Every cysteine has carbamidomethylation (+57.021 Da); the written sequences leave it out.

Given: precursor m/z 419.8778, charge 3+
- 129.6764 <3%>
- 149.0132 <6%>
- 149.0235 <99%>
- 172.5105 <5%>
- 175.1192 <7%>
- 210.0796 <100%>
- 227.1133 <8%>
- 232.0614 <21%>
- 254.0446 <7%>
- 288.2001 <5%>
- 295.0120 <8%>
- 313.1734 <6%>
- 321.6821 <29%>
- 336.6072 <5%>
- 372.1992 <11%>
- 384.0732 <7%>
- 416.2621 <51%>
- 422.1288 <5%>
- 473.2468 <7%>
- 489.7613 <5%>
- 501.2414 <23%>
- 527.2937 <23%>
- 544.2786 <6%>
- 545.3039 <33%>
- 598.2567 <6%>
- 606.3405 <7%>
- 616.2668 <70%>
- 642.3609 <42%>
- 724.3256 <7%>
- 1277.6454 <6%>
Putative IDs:
1. SRQEDPEQLR: 0.90
Modified residues: none
Elemental formula: C50H84N18O20
Intensity explained: 51%
Bonds covered: 7 of 9
Precursor neutral mass: 1256.612 Da
Order taken from the database: S1-Q3
Identified fragments: 616.27 b5; 416.26 y3; 642.36 y5; 545.30 y4; 321.68 y5++; 527.29 y4-H2O; 501.24 b4; 372.20 b3; 227.11 b2-NH3; 175.12 y1; 473.25 a4; 598.26 b5-H2O; 288.20 y2

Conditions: The sample material stems from Homo sapiens. The peptides come from proteins digested with trypsin. Fragmentation was carried out by HCD.